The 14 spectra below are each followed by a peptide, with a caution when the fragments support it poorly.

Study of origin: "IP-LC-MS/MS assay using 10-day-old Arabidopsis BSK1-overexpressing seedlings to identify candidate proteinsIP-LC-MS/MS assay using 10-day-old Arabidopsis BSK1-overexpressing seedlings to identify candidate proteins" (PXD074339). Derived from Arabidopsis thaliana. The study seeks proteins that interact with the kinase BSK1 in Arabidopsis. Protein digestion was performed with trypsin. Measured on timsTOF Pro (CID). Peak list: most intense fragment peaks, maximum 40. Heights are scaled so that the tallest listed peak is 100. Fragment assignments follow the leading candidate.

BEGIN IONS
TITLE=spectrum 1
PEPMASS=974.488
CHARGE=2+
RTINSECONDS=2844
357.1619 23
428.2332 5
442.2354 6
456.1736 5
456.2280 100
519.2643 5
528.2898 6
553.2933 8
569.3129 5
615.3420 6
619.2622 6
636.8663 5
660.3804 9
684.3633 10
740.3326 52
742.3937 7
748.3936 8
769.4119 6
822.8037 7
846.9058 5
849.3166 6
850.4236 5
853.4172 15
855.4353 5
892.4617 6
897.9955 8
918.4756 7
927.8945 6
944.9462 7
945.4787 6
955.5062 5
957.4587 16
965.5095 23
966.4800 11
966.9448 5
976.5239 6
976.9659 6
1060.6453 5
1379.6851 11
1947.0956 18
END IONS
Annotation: -
Best candidate: unassigned

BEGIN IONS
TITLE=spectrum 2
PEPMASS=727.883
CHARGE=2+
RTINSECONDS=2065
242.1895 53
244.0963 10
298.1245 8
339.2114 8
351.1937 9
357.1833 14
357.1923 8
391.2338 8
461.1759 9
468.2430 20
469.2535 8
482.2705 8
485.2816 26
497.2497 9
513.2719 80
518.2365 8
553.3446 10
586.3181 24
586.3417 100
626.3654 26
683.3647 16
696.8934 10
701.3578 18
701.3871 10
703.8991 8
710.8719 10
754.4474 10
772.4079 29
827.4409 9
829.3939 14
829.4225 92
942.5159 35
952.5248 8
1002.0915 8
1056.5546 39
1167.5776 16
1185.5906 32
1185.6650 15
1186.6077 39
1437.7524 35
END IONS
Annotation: y5 at 586.34 | y6 +D at 701.36 | y7 +A at 772.41 | y8 +G at 829.42 | y9 +L at 942.52 | y10 +N at 1056.55 | y11 +E at 1185.59 | b4 at 513.27 | b5 +L at 626.37 | b6 +G at 683.36 | b11 at 1167.58 | a2 at 242.19 | internal-EN at 244.10 | internal-LEN at 357.18
Best candidate: (cam)-VLENLGADPSNIR (confidence 0.75)

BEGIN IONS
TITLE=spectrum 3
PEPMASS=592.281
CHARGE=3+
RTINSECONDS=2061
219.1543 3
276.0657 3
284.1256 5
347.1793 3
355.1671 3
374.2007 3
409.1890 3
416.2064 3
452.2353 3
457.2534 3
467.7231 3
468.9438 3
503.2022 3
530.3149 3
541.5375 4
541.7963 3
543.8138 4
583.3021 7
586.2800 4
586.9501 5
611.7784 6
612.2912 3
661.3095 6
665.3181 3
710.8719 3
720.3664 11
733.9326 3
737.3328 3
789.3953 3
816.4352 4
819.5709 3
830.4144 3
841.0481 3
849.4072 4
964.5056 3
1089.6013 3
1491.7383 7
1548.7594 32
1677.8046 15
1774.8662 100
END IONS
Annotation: y5 at 583.30 | y6 +H at 720.37 | y7 +E at 849.41 | y10++ +C(cam)NV at 611.78 | y11++ +V at 661.31 | y13 +AV at 1491.74 | y14 +G at 1548.76 | y15 +E at 1677.80 | b3 +PEG at 284.13 | b4 +A at 355.17 | b12++ at 665.32 | y7-H2O++ at 416.21 | parent-H2O+++ at 586.28 | parent at 1774.87 | internal-HHV at 374.20 | internal-HVGD at 409.19 | internal-C(cam)NVE at 503.20
Best candidate: PEGAVVC(cam)NVEHHVGDR (confidence 0.99)
Matched intensity: 74% | Cleavages seen: 10 of 15 | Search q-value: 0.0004 | Order taken from the database: C7-V9, V13-R16

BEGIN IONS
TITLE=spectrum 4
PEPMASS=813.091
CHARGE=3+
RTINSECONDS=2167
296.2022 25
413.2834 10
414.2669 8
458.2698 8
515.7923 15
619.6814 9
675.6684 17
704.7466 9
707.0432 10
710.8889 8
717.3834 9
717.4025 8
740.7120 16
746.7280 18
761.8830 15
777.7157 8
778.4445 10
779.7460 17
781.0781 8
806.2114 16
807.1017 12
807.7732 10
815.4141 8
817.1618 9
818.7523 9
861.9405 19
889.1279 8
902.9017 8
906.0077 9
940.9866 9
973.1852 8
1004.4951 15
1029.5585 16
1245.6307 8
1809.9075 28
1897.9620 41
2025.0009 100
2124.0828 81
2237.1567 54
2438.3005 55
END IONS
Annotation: y9 at 1029.56 | y13++ at 761.88 | y15++ +TV at 861.94 | y16 +S at 1809.91 | y18 +QS at 2025.00 | y19 +V at 2124.08 | y20 +I at 2237.16 | b4 at 413.28 | y18-NH3++ at 1004.50 | b3-H2O at 296.20 | parent-H2O+++ at 807.10
Best candidate: VTIVQSSTVYNDTPATIDK(cam)AEK (confidence 0.20); else VTIVQSSTVYNDTPATIDKAE(cam)K (confidence 0.05); else VTIVQSSTVYNDTPATID(cam)KAEK (confidence 0.05)

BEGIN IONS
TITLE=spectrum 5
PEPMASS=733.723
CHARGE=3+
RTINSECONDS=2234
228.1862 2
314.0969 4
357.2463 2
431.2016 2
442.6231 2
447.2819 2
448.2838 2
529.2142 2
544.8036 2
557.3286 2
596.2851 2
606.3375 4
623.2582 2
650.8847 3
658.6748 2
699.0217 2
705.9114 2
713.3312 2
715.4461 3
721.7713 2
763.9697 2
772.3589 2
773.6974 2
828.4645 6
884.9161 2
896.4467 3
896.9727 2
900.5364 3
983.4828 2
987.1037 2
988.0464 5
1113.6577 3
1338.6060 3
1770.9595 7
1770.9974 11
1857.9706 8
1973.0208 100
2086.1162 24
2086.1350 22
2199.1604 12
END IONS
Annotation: y8 at 900.54 | y10 +VN at 1113.66 | y10++ at 557.33 | y15++ at 828.46 | y16 +D at 1770.96 | y17 +S at 1857.97 | y18 +N(deam) at 1973.02 | y19 +I at 2086.12 | b17-NH3++ at 896.97
Best candidate: IIN(deam)SDEVQSVVNPIKDGSKR (confidence 0.75); else IINSDEVQSVVNPIKDGSKR picked at isotope +1 (confidence 0.10)

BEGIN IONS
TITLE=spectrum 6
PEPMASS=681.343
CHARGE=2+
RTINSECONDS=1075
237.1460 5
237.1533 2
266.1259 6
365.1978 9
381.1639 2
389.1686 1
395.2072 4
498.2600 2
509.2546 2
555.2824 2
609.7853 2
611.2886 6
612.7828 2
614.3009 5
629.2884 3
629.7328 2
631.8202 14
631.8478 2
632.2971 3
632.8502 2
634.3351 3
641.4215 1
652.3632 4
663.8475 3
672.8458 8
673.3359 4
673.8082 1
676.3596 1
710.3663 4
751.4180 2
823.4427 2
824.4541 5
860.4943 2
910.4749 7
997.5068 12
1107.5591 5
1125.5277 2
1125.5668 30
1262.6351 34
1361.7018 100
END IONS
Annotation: y3 +GYR at 395.21 | y5 +SE at 611.29 | y7 +IV at 823.44 | y8 +S at 910.47 | y9 +S at 997.51 | y10 +Q at 1125.57 | y11 +H at 1262.64 | y11++ at 631.82 | b3 +VHQ at 365.20 | b7 at 751.42 | y10-H2O at 1107.56 | b6-H2O at 634.34 | parent-NH3++ at 672.85 | parent at 1361.70 | internal-HQ at 266.13
Best candidate: VHQSSIVSEGYR (confidence 0.99)
Matched intensity: 79% | Cleavages seen: 7 of 11 | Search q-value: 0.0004 | Order taken from the database: I6-V7, S8-E9, G10-R12

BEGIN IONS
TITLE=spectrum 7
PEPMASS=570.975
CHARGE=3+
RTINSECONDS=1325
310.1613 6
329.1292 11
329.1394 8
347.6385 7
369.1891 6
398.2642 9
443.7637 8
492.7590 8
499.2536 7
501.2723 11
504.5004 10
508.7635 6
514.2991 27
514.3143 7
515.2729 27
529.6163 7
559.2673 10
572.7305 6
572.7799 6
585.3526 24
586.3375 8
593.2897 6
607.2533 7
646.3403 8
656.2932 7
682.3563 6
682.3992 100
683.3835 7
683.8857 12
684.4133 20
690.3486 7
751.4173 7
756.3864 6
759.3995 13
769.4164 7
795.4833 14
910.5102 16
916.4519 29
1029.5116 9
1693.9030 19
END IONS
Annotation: y4 at 514.30 | y6 +PA at 682.40 | y7 +L at 795.48 | y8 +D at 910.51 | y12++ at 683.38 | b4 at 559.27 | b7 +NKD at 916.45 | b8 +L at 1029.51 | b8++ at 515.27 | b2-NH3 at 329.13 | b5-NH3 at 656.29
Best candidate: C(cam)K(cam)VNNKDLPAPIER (confidence 0.25); else (cam)-C(cam)KVNNKDLPAPIER (confidence 0.15)

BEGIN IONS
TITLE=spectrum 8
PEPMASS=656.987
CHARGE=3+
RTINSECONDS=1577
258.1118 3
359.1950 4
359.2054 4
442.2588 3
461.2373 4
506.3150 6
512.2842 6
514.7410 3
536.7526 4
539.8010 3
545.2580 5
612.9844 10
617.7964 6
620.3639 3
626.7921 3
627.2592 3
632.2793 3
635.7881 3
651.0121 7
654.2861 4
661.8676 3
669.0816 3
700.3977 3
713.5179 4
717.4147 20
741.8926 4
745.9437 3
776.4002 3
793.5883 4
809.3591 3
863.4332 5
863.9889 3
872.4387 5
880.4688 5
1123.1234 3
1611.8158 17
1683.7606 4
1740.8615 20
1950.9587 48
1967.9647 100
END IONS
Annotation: y4 at 506.32 | y5 +N at 620.36 | y6 +P at 717.41 | y6++ at 359.21 | y7 +Y at 880.47 | y10++ +KK(cam)E at 661.87 | y11++ +C(cam) at 741.89 | y12 +E at 1611.82 | y13 +E at 1740.86 | b8++ at 545.26 | b9++ +Y at 626.79 | y6-NH3 at 700.40 | y7-NH3 at 863.43
Best candidate: EVEEC(cam)KK(cam)EYPNAFIR (confidence 0.30); else EVEEC(cam)K(cam)KEYPNAFIR (confidence 0.30); else EVEEC(cam)KKE(cam)YPNAFIR (confidence 0.10)

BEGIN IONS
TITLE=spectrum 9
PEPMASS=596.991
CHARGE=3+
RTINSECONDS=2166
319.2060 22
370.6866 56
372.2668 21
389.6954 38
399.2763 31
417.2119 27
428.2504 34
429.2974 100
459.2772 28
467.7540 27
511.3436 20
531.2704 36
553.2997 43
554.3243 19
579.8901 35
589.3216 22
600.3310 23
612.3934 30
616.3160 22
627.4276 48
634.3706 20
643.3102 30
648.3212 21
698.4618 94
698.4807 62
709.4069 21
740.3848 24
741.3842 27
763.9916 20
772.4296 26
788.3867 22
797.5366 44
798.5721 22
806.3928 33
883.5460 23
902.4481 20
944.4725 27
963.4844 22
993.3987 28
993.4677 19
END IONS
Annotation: y6 at 627.43 | y7 +A at 698.46 | y8 +V at 797.54 | y8++ at 399.28 | b5 at 417.21 | b7 +PE at 643.31
Best candidate: SGKGSPEYWVAVVKPGK (confidence 0.90)
Matched intensity: 21% | Cleavages seen: 5 of 16 | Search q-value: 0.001 | Order taken from the database: S1-S5, P6-E7, Y8-W9, V12-K17

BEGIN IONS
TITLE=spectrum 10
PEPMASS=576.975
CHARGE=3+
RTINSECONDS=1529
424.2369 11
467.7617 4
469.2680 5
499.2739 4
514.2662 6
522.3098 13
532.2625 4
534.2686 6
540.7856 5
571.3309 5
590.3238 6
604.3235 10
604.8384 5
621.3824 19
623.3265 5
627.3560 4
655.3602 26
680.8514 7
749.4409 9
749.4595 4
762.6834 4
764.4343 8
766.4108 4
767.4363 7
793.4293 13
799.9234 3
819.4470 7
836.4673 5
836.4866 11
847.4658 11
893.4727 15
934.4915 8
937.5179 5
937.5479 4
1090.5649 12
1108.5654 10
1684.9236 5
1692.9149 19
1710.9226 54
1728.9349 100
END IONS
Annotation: y4 at 522.31 | y5 +V at 621.38 | y6 +Q at 749.44 | y7 +S at 836.47 | y8 +T at 937.52 | y8++ at 469.27 | y12++ at 623.33 | y13++ +N(deam) at 680.85 | b7 at 655.36 | b9 +HT at 893.47 | b11 +SQ at 1108.57 | b12++ +V at 604.32 | y7-NH3 at 819.45 | y15-NH3++ at 799.92 | b11-H2O at 1090.56 | parent at 1728.93
Best candidate: IRVN(deam)GGGHTSQVYAIR (confidence 0.85)
Matched intensity: 54% | Cleavages seen: 8 of 15 | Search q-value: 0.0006 | Order taken from the database: I1-V3, Y13-R16

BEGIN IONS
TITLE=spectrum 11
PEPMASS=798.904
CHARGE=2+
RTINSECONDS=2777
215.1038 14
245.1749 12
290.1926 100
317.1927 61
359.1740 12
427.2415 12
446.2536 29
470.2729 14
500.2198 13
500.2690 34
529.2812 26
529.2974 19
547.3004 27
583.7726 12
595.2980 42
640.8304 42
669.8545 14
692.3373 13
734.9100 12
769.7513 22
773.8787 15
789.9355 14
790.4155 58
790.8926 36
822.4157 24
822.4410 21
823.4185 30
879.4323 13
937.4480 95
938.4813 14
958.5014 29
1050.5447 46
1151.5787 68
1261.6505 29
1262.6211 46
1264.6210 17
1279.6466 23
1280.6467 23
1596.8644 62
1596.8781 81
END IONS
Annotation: y3 +AAR at 317.19 | y5 +DY at 595.30 | y7 +NL at 822.42 | y8 +D at 937.45 | y9 +I at 1050.54 | y10 +T at 1151.58 | y11 +Q at 1279.65 | b4 at 547.30 | b10 at 1280.65 | y11-H2O at 1261.65 | b4-H2O at 529.28 | b10-H2O at 1262.62 | a2 at 290.19
Best candidate: (cam)-LFQTIDNLDYAAR (confidence 0.35)

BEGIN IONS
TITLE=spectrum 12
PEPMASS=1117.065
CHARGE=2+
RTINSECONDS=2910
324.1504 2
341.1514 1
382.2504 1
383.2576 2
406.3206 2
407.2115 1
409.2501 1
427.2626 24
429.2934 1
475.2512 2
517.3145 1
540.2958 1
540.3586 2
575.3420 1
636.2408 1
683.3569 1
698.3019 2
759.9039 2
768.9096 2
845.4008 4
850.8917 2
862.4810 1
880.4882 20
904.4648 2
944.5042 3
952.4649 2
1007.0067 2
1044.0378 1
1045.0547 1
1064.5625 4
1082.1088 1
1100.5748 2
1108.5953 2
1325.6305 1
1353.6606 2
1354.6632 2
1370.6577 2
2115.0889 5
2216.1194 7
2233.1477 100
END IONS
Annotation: y4 at 427.26 | y8 at 880.49 | b6 at 698.30 | b12 at 1353.66 | b17++ at 952.46 | y4-H2O at 409.25 | y8-H2O at 862.48 | y19-H2O++ at 1064.56 | parent at 2233.15 | internal-PEN at 341.15 | b12 iso1 at 1354.66
Best candidate: SHC(cam)IAEVEKDAIPENLPPLT (confidence 0.60)

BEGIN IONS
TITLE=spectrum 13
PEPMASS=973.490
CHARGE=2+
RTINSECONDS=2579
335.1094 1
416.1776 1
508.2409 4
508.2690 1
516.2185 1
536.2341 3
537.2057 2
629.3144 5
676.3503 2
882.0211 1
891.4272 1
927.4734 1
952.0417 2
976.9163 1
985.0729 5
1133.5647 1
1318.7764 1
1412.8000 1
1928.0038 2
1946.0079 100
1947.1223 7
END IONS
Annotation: y5 at 676.35 | b4 at 516.22 | b5 +I at 629.31
Best candidate: GH(cam)YTIGKEIVDLC(cam)LDR (confidence 0.20); else (cam)-GHYTIGKEIVDLC(cam)LDR (confidence 0.15)

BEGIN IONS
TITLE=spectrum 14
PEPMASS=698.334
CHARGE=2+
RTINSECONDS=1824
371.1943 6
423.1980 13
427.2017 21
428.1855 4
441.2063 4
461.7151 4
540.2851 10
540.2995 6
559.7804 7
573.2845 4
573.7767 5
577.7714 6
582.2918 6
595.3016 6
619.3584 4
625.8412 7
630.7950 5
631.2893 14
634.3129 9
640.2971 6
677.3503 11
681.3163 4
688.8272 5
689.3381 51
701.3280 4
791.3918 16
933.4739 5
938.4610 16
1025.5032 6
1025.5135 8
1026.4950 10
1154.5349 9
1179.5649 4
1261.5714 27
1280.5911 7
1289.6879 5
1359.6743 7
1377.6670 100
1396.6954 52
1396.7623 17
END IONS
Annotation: y3 +H(cam)DV at 427.20 | y4 +L at 540.29 | y5 +H at 677.35 | y6 +N at 791.39 | y7 +F at 938.46 | y8 +S at 1025.50 | y9 +E at 1154.53 | y9++ at 577.77 | y10++ +L at 634.31 | b3 +QLE at 371.19 | b9++ at 582.29 | b4-NH3 at 441.21 | b6-H2O at 701.33 | b9-H2O++ at 573.28 | b9-NH3++ at 573.78 | b10-NH3 at 1261.57 | b10-H2O++ at 630.80 | b10-NH3++ at 631.29 | parent-H2O++ at 689.34
Best candidate: QLESFNHLH(cam)DV (confidence 0.75)